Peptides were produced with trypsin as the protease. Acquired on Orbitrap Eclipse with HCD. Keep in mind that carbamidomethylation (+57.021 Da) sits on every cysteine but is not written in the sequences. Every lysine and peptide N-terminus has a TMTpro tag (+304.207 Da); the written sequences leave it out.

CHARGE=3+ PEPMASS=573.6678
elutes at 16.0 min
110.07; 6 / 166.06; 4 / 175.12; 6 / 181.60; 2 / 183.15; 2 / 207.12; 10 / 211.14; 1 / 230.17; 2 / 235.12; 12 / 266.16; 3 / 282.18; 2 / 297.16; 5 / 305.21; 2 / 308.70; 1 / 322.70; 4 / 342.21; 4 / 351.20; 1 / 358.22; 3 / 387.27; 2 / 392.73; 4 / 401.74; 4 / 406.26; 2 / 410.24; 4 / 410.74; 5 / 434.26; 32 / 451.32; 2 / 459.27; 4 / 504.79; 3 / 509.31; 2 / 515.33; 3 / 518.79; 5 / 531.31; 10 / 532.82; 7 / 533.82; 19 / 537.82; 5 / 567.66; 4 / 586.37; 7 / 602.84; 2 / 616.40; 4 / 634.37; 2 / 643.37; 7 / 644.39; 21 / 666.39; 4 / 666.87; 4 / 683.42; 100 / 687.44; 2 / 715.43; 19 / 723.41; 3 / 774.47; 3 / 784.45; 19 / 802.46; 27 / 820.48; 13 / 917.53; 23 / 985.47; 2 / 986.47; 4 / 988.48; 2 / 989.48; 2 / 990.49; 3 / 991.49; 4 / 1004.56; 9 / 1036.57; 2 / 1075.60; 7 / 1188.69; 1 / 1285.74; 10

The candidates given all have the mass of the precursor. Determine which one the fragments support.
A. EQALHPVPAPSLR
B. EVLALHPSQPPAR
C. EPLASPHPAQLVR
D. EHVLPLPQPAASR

C; EPLASPHPAQLVR.

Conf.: 99%
Peak identities: 110.07 imm(H); 175.12 y(1); 183.15 int. PL-CO; 207.12 int. PH-CO; 211.14 int. PL; 235.12 int. PH; 282.18 int. PLA; 297.16 int. PAQ; 305.21 whole tag; 342.21 y(6)++; 387.27 y(3); 406.26 a(1); 410.24 int. PAQL; 410.74 y(7)++; 434.26 b(1); 459.27 y(8)++; 509.31 int. PAQLV; 515.33 y(4); 518.79 b(7)++; 531.31 b(2); 567.66 parent-H2O+++; 586.37 y(5); 602.84 b(9)++; 616.40 a(3); 634.37 y(12)-H2O++; 643.37 y(12)++; 644.39 b(3); 666.39 y(6)-NH3; 666.87 b(10)++; 683.42 y(6); 687.44 a(4); 715.43 b(4); 723.41 b(11)++; 774.47 a(5); 784.45 b(5)-H2O; 802.46 b(5); 820.48 y(7); 917.53 y(8); 1004.56 y(9); 1036.57 b(7); 1075.60 y(10); 1188.69 y(11); 1285.74 y(12)